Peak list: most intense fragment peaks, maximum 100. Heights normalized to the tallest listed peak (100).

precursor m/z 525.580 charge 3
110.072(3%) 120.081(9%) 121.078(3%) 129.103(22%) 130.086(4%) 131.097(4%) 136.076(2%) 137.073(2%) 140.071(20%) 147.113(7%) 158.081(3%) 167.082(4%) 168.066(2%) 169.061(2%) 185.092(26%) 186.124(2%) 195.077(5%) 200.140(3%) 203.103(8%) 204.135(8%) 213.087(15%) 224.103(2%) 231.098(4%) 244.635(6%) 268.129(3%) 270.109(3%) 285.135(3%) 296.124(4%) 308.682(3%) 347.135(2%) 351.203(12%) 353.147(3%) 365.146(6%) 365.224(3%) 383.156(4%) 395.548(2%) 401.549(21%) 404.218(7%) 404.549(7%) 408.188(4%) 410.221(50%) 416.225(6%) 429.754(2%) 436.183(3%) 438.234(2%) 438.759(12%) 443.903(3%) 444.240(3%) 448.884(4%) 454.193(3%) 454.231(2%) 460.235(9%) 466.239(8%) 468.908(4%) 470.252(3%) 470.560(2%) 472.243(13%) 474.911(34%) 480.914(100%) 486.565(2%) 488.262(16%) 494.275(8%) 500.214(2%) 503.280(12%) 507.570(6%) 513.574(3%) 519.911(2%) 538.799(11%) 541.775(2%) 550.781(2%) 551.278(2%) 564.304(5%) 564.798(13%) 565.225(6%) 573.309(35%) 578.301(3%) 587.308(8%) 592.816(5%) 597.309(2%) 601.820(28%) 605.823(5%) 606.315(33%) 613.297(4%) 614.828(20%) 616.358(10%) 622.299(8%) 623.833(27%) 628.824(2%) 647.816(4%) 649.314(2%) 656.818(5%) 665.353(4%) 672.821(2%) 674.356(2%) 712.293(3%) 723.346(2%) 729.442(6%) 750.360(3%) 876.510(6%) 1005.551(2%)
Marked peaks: 147.113 y(1) +K, 204.135 y(2) +G, 351.203 y(3) +F, 488.262 y(4) +H, 244.635 y(4)(2+), 616.358 y(5) +K, 308.682 y(5)(2+), 729.442 y(6) +L, 365.224 y(6)(2+), 876.510 y(7) +F, 438.759 y(7)(2+), 1005.551 y(8) +E, 503.280 y(8)(2+), 538.799 y(9)(2+) +A, 622.299 y(10)(2+) +S[+79.9663], 672.821 y(11)(2+) +T, 448.884 y(11)(3+), 723.346 y(12)(2+) +T, 231.098 b(2) +ET, 129.103 y(1)-H2O, 130.086 y(1)-NH3, 186.124 y(2)-H2O, 470.252 y(4)-H2O, 494.275 y(8)-H2O(2+), 573.309 y(10)-H3PO4(2+), 613.297 y(10)-H2O(2+), 623.833 y(11)-H3PO4(2+), 674.356 y(12)-H3PO4(2+), 213.087 b(2)-H2O, 203.103 a(2), 110.072 H immonium, 120.081 F immonium
Proposed sequence: ETTS[+79.9663]AEFLKHFGK (98%)
Explained intensity: 33%
Backbone bonds with an ion: 12 of 12

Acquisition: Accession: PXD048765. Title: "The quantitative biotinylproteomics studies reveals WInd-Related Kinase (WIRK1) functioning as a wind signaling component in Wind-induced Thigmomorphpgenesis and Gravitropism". The sample originates from Arabidopsis thaliana. These spectra were measured on Orbitrap Fusion Lumos.